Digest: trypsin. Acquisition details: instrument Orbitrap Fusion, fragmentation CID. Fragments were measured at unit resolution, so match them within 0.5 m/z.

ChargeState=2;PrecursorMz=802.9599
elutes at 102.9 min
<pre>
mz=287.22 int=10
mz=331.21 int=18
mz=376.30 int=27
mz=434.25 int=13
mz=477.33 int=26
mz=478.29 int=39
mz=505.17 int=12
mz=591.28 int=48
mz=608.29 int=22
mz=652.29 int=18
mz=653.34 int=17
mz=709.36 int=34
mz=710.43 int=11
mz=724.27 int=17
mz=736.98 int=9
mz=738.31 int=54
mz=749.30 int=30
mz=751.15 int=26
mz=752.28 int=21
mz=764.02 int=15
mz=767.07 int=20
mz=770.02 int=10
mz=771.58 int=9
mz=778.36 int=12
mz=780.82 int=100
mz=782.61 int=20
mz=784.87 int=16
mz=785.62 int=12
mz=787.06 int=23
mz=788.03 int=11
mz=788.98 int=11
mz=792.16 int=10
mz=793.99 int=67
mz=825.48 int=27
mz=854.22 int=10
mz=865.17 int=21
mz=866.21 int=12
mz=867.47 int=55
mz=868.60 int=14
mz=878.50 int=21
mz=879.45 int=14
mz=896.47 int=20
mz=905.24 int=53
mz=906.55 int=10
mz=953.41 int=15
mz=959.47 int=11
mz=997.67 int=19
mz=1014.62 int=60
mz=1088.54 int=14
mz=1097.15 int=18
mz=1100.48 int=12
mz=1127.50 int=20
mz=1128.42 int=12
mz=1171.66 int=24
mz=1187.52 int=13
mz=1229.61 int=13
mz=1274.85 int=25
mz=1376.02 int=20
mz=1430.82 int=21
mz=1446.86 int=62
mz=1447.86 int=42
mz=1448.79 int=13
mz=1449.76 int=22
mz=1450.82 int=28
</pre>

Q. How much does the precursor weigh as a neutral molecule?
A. (m/z − 1.00728) × 2 = 1603.905 Da.

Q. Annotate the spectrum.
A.
331.21  b1
376.30  y1
434.25  y6++
477.33  y2
478.29  b2
591.28  b3
608.29  y3
709.36  y4
738.31  b4
793.99  prec-H2O++
825.48  b5
867.47  y6
868.60  y6 M+1
878.50  b6-H2O
879.45  b6-H2O M+1
896.47  b6
997.67  b7
1014.62  y7
1127.50  y8
1128.42  y8 M+1
1229.61  b9
1274.85  y9

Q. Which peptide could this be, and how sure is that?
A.
1. [TMT6plex]-TFLFSATMTK[TMT6plex] (confidence 99%)

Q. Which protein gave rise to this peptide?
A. Probable ATP-dependent RNA helicase DDX47 (DDX47, Q9H0S4), residues 201 to 210.